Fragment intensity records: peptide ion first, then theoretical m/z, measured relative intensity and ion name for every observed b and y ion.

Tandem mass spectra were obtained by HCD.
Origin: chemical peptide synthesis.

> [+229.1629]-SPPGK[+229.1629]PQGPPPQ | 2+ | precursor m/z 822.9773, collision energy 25
664.8798 100 [y11^2]
317.2022 31 [b1]
652.8900 22 [b9^2]
438.2347 20 [y4]
925.5871 19 [b5]
720.3675 18 [y7]
1328.7524 18 [y11]
604.3636 16 [b8^2]
341.1819 13 [y3]
1207.7200 10 [b8]
701.4164 8 [b10^2]
495.2562 7 [y5]
575.8528 6 [b7^2]
1150.6985 5 [b7]
244.1292 3 [y2]
749.9427 3 [b11^2]
1304.7727 3 [b9]
1231.6996 2 [y10]
568.3292 1 [b4]
616.3535 1 [y10^2]
1134.6469 1 [y9]

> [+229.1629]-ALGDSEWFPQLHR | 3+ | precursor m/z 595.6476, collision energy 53
586.3398 100 [b4]
301.2073 77 [b1]
175.1190 59 [y1]
414.2914 27 [b2]
673.3718 22 [b5]
471.3128 20 [b3]
650.3733 20 [y5]
312.1779 11 [y2]
425.2619 11 [y3]
553.3205 11 [y4]
802.4144 9 [b6]
797.4417 2 [y6]
156.5926 1 [y2^2]

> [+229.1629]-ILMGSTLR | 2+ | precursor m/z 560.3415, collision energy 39
175.1190 100 [y1]
777.4287 71 [y7]
343.2543 64 [b1]
456.3383 47 [b2]
832.4800 42 [b6]
731.4323 37 [b5]
644.4003 32 [b4]
587.3788 29 [b3]
664.3447 28 [y6]
533.3042 19 [y5]
945.5640 15 [b7]
288.2030 11 [y2]
389.2507 5 [y3]
476.2827 4 [y4]

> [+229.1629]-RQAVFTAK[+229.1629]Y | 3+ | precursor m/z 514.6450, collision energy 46
182.0812 100 [y1]
386.2713 100 [b1]
539.3391 83 [y2]
610.3762 76 [y3]
257.6686 57 [b2^2]
293.1871 55 [b3^2]
711.4238 55 [y4]
193.6393 48 [b1^2]
684.4354 43 [b4]
416.2556 40 [b5^2]
585.3670 38 [b3]
858.4922 31 [y5]
1003.5886 31 [b7]
932.5515 24 [b6]
514.3299 21 [b2]
342.7213 17 [b4^2]
466.7794 17 [b6^2]
831.5038 17 [b5]

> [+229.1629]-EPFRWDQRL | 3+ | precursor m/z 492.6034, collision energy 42
359.2128 100 [b1]
530.7743 97 [b6^2]
416.2616 79 [y3]
531.2885 66 [y4]
456.2656 30 [b2]
380.2212 25 [b4^2]
559.2987 14 [y8^2]
717.3679 14 [y5]
594.8036 13 [b7^2]
473.2608 7 [b5^2]
132.1019 5 [y1]
288.2030 3 [y2]